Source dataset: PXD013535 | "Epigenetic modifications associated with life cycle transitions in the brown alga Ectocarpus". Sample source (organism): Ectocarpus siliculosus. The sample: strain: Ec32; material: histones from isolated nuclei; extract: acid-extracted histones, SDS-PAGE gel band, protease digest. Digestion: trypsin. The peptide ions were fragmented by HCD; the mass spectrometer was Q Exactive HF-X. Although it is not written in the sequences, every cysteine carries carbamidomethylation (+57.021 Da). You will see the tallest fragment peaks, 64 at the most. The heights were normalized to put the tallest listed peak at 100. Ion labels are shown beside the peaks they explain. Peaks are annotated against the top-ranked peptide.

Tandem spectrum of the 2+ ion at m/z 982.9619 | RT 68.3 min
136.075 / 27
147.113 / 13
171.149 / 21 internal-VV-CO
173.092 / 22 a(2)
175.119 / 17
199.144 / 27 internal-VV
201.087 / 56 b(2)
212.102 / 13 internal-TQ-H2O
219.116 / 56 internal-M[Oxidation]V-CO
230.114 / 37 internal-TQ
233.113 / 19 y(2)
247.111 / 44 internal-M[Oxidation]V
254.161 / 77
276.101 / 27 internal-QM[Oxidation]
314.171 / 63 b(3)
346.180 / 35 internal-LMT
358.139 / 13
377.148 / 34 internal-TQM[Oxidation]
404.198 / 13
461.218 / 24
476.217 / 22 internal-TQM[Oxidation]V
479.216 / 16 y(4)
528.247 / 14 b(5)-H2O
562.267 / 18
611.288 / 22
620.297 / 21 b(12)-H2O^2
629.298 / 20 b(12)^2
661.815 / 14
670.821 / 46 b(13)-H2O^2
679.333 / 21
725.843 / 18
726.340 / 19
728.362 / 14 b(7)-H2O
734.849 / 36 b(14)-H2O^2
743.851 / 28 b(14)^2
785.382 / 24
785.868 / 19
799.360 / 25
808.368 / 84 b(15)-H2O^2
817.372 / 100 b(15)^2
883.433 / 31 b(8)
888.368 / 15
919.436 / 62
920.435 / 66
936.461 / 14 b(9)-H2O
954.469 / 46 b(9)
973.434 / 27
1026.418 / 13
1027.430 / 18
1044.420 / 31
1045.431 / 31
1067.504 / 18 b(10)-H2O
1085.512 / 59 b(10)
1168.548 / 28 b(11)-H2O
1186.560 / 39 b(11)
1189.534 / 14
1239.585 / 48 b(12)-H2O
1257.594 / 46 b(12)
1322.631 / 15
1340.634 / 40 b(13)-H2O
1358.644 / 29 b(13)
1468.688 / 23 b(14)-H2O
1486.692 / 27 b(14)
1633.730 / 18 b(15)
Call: EALMTTVHAMTATQM[Oxidation]VVD [confident, 99%]
Calculated monoisotopic mass: 1963.9053 Da
Intensity explained: 67%
Observed mass: 1963.909 Da
Termini: one end was not made by the enzyme
Residues whose order the peaks leave open: E1-A2, M4-H8, V17-D18